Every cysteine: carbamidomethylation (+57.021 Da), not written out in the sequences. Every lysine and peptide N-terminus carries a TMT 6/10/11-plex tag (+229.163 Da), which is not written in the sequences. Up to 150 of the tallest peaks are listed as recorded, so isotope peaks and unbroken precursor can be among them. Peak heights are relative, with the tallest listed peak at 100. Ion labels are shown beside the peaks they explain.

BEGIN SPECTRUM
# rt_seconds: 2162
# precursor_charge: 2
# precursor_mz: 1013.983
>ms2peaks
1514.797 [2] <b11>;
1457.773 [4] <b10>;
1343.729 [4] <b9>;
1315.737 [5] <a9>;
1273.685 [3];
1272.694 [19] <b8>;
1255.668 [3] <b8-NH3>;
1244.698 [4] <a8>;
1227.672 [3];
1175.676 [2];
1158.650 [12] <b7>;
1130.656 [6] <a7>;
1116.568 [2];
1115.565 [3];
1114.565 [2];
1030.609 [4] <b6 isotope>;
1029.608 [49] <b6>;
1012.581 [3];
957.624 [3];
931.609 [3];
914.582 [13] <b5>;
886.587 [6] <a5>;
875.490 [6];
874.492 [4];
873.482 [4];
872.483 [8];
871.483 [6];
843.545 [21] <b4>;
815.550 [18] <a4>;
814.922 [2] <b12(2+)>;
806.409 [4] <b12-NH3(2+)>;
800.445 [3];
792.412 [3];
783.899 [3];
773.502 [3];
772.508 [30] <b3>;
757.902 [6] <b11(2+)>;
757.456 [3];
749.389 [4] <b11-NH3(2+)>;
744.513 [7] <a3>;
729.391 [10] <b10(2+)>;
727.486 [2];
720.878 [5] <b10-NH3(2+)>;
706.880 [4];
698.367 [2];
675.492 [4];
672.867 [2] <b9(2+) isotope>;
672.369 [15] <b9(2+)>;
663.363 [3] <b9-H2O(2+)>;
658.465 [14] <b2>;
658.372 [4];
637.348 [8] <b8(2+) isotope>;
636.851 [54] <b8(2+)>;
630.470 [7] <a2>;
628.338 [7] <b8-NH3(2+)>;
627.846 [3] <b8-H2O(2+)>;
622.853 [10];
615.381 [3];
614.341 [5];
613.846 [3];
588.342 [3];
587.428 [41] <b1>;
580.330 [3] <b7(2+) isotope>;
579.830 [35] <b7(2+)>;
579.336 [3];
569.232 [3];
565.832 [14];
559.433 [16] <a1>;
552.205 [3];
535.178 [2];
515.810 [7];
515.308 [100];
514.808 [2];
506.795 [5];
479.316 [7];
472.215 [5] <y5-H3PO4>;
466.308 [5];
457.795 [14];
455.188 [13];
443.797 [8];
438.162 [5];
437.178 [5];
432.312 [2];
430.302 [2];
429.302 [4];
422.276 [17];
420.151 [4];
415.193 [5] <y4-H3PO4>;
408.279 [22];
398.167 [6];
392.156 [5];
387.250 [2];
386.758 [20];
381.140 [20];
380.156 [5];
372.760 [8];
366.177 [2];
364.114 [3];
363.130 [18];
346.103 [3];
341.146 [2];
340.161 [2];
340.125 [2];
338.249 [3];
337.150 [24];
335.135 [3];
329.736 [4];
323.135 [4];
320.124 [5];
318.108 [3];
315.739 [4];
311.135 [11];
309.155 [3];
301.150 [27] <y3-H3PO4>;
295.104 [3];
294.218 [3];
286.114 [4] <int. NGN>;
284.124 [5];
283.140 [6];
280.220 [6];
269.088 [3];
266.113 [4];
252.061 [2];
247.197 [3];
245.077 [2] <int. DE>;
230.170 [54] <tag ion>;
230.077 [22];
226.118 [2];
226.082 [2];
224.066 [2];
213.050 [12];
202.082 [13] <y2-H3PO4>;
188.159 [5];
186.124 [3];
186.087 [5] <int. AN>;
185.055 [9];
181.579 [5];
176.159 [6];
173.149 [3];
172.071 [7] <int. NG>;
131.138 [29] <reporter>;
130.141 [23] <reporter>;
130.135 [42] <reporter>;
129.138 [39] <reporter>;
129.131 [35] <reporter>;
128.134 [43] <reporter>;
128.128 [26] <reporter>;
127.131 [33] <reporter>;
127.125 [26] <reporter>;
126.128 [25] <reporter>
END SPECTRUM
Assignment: KANAADENANGNVS[Phospho]N (prob. 99%)
Calculated mass: 2025.9523 Da; Explained intensity: 59%; Bonds covered: 12 of 14; Taxon: Plasmodium falciparum; Measured neutral mass: 2025.951 Da

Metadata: Derived from Plasmodium falciparum 3D7. Recorded for this sample: strain: 3D7 DiCre PP7-HA:loxP; material: schizonts (saponin-lysed parasite pellet); medium: RPMI 1640 with Albumax II in human erythrocytes; extract: SMOAC phosphopeptide enrichment, basic reversed-phase fractionation; tmt channels: vehicle (DMSO) vs rapamycin-induced PP7 disruption, 5 each; fraction: fraction 4. Digestion: trypsin. Acquisition: HCD on Orbitrap Eclipse.